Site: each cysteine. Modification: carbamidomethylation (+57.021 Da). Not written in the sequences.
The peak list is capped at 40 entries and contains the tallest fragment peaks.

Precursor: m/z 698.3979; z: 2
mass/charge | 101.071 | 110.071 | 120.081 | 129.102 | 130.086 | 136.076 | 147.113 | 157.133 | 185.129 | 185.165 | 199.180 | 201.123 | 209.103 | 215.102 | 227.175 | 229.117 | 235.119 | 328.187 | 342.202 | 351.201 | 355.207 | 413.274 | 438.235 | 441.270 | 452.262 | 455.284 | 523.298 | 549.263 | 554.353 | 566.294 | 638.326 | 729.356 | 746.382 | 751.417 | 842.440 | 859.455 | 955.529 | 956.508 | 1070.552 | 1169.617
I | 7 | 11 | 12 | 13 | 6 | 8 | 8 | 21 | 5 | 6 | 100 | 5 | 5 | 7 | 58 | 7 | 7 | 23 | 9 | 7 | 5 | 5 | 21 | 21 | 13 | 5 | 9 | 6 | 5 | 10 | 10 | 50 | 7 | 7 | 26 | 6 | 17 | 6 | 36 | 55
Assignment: LIVDLIYQSGFK
Confidence in the match: 99%
Mods: none | Elemental formula: C67H106N14O18 | Precursor mass error: +0.2 ppm | Intensity explained: 81% | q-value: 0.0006 | Taxon: Pseudoramibacter alactolyticus | Stretches of unproven order: G10-F11
Marked peaks: 147.113 y1; 351.201 y3; 438.235 y4; 566.294 y5; 729.356 y6; 842.440 y7; 955.529 y8; 1070.552 y9; 1169.617 y10; 227.175 b2; 441.270 b4; 554.353 b5; 129.102 y1-18; 130.086 y1-17; 549.263 y5-17; 199.180 a2; 413.274 a4; 201.123 DL-28 internal; 215.102 VD internal; 229.117 DL internal; 328.187 IVD internal; 342.202 DLI internal; 101.071 imm. Q; 120.081 imm. F; 136.076 imm. Y

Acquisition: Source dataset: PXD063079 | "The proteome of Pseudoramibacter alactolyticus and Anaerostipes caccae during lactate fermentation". The study's record names Anaerostipes caccae and Pseudoramibacter alactolyticus. Sample details: material: cells; time: mid-exponential phase. The proteins had been digested by trypsin. Measured on Q Exactive (HCD).